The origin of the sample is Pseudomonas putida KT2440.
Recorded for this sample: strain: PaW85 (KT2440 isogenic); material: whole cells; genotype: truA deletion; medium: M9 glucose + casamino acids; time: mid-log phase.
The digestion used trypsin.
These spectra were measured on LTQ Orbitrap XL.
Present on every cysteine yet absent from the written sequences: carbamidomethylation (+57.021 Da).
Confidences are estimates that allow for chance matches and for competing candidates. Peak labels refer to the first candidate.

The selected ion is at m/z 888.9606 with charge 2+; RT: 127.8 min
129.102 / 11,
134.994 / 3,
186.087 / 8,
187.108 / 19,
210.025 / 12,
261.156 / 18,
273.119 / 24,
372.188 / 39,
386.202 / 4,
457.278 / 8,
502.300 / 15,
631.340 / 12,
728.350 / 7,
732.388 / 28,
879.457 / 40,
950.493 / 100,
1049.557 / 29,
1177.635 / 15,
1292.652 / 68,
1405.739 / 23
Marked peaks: {"502.300": "y5", "631.340": "y6 +E", "732.388": "y7 +T", "879.457": "y8 +F", "950.493": "y9 +A", "1049.557": "y10 +V", "1177.635": "y11 +Q", "1292.652": "y12 +D", "1405.739": "y13 +I", "187.108": "b2 +VS", "372.188": "b4 +GQ", "728.350": "b7 +IDQ", "129.102": "y1-H2O", "186.087": "int. GQ", "273.119": "int. SGQ", "386.202": "int. SGQI"}
Peptide: VSGQIDQVAFTEGAQVK (confident, 99%)
Modifications: none; Monoisotopic mass: 1775.9054 Da; Explained intensity: 91%; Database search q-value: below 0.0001; Source protein: Efflux transporter RND family, MFP subunit (PP_3425, Q88HD5); Species: Pseudomonas putida; Neutral mass: 1775.907 Da; Stretches of unproven order: V1-S2, G3-Q4, G13-K17